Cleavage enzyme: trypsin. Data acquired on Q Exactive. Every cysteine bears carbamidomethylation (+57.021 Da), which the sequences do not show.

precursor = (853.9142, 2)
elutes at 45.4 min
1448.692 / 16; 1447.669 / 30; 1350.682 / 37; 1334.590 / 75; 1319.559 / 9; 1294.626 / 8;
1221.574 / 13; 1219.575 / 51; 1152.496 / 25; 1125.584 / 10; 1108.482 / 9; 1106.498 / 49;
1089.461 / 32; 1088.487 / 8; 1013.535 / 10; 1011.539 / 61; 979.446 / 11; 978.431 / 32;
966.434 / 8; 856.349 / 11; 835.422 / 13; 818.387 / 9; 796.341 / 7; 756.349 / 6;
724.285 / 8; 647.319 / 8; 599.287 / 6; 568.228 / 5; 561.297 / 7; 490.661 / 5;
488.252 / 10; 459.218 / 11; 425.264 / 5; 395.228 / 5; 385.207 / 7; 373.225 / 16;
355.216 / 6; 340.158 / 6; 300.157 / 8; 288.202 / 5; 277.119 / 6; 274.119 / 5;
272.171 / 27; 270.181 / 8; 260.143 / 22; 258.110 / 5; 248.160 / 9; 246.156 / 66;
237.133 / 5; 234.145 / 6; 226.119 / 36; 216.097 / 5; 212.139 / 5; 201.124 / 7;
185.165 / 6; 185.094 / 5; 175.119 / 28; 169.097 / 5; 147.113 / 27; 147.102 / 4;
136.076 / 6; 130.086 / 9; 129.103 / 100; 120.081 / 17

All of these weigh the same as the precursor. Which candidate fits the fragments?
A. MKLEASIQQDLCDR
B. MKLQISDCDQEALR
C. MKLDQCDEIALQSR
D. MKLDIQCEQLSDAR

D, namely MKLDIQCEQLSDAR. The counts of b and y ions that match are 5 for A, 6 for B, 7 for C and 12 for D.

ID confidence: 0.99
Fragment matches: 175.119 [y1+] | 201.124 [int(LS)] | 246.156 [y2+] | 258.110 [int(EQ)] | 260.143 [b2+] | 355.216 [b3-H2O+] | 373.225 [b3+] | 488.252 [b4+] | 561.297 [y5+] | 818.387 [y7+] | 978.431 [y8+] | 1088.487 [y9-H2O+] | 1089.461 [y9-NH3+] | 1106.498 [y9+] | 1219.575 [y10+] | 1334.590 [y11+] | 1447.669 [y12+]